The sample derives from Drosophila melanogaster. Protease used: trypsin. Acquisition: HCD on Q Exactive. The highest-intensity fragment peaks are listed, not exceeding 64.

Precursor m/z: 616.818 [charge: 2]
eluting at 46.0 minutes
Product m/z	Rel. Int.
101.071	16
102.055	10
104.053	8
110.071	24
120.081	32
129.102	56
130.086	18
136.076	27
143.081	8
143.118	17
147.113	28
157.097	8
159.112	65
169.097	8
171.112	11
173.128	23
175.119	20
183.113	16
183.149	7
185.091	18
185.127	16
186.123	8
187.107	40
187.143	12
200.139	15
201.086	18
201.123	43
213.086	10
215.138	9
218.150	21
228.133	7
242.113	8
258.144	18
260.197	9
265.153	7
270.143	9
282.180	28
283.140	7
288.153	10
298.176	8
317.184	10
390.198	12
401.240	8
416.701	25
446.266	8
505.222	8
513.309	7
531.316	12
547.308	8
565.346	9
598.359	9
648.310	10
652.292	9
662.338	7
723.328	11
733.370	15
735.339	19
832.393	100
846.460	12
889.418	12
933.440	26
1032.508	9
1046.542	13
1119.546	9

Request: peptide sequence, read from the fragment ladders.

The precursor ion at m/z 616.818 carries charge 2+, so its neutral mass is 1231.621 Da.

Series: y; read from: C-terminus; start: water plus a proton (19.018):
y1 175.119: +156.101 = R
y ion 648.310: +473.191 = unidentified residues
y ion 735.339: +87.029 = S
y ion 832.393: +97.054 = P
y ion 933.440: +101.047 = T
y ion 1032.508: +99.068 = V
y ion 1119.546: +87.038 = S
Delta mass, final y ion to intact peptide (MH+): 113.08 = L/I

b series read N-terminus first; origin at a proton (1.007):
b2 201.123: +200.116 = a gap that may be L/I + S, or T + V (this step gives no order)
b4 401.240: +200.117 = a gap that may be L/I + S, or T + V (this step gives no order)

What the steps support is LSVTPS[473.191 Da]R; they leave the rest open. Any L could be I.

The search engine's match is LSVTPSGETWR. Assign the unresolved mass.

Gap 473.191 -> GETW (473.191)
Total: 1231.620 Da calculated, 1231.621 Da from the precursor.

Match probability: 0.99
Matched peaks:
832.393	y7
201.123	b2
282.180	b3-H2O
933.440	y8
416.701	y7²⁺
173.128	a2
175.119	y1
735.339	y6
183.113	b2-H2O
288.153	int SVT
648.310	y5
102.055	immonium E
1119.546	y10
270.143	int SVT-H2O
1032.508	y9
298.176	int VTP
242.113	int PSG
401.240	b4